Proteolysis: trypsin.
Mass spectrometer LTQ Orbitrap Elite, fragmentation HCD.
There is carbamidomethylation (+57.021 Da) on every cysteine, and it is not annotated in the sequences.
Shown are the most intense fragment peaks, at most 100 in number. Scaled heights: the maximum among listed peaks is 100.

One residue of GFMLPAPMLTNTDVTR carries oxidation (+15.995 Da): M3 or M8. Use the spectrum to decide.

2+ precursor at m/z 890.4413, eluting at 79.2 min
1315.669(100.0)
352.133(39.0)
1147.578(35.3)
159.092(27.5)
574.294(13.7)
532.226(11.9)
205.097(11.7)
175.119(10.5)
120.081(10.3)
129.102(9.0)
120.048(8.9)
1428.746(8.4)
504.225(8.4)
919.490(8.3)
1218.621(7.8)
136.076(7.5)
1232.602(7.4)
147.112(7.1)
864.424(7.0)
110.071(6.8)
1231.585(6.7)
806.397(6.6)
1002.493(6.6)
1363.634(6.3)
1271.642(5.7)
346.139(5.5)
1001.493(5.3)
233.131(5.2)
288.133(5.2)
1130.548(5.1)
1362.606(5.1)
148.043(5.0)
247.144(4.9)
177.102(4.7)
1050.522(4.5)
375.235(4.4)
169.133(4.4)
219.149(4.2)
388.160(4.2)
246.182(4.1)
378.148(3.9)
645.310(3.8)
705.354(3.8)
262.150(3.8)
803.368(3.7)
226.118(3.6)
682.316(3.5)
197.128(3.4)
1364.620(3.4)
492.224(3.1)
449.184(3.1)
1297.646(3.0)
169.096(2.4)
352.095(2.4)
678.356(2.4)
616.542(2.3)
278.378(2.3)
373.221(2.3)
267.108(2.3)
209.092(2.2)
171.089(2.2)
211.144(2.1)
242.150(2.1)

The modification must be on M3, not on M8, to fit b(3) at 352.133, y(10) at 1147.578 and y(12) at 1315.669. The modification sits at M3, so the peptide is GFM(ox)LPAPMLTNTDVTR.

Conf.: 99%
Peak annotations: y(1) at 175.12 | y(3) at 375.24 | y(6) at 705.35 | y(7) at 806.40 | y(8) at 919.49 | y(9) at 1050.52 | y(10) at 1147.58 | y(10)(2+) at 574.29 | y(11) at 1218.62 | y(12) at 1315.67 | y(13) at 1428.75 | b(2) at 205.10 | b(3) at 352.13 | y(10)-17 at 1130.55 | y(12)-18 at 1297.65 | b(3)-64 at 288.13 | a(2) at 177.10 | PA internal at 169.10 | LP internal at 211.14 | Imm-F at 120.08